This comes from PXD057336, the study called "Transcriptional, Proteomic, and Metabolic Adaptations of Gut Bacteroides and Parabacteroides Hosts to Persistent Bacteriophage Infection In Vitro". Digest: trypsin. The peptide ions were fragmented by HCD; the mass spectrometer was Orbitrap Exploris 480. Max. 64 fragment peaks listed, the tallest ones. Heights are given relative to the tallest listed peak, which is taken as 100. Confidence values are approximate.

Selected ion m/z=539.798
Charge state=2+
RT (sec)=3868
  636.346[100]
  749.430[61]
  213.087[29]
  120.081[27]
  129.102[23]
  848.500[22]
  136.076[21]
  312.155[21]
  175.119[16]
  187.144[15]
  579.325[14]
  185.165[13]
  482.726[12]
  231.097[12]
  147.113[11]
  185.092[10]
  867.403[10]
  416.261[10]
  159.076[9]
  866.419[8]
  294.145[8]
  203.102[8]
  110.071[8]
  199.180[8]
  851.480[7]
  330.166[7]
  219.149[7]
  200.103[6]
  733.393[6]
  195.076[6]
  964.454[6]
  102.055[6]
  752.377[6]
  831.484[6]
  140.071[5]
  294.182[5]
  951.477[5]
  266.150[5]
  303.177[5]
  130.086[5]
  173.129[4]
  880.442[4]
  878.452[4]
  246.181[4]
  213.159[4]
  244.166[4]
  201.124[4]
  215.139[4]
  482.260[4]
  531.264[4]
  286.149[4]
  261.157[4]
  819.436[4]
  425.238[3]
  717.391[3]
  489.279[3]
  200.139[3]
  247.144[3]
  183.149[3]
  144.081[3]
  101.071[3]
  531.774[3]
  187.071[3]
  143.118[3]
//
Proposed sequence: ETVLGYIQR
Estimated probability: 0.99
PTMs: none; Monoisotopic mass: 1077.5819 Da; Matched intensity: 57%; Bonds covered: 7 of 8; Measured neutral mass: 1077.581 Da; Order taken from the database: E1-T2
Assignments:
101.071  immonium Q
102.055  a1+
136.076  immonium Y
173.129  internal-TV-CO
175.119  y1+
185.165  internal-VL-CO
201.124  internal-TV
203.102  a2+
213.087  b2-H2O+
213.159  internal-VL
231.097  b2+
286.149  y2-NH3+
303.177  y2+
312.155  b3-H2O+
330.166  b3+
416.261  y3+
425.238  b4-H2O+
482.260  b5-H2O+
579.325  y4+
636.346  y5+
749.430  y6+
848.500  y7+